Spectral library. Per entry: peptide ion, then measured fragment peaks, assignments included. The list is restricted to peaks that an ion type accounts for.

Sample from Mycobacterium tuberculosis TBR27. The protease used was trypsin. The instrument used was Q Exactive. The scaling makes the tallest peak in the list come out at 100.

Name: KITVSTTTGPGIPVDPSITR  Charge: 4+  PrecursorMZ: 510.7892
(158.0926, 7) <y1-17>
(175.1194, 19) <y1>
(212.1033, 9) <internal GPG>
(276.1661, 3) <y2>
(287.1718, 25) <y5^2>
(312.1554, 35) <internal PVD>
(325.1888, 3) <internal GPGI>
(365.2169, 3) <internal PGIP>
(389.2518, 11) <y3>
(442.3049, 6) <b4>
(442.7437, 6) <y8^2>
(476.2826, 29) <y4>
(529.3293, 3) <b5>
(555.3271, 7) <y5-18>
(573.3361, 100) <y5>
(688.3618, 14) <y6>
(884.4826, 25) <y8>
(1043.5663, 7) <b11>
Certainty: 99%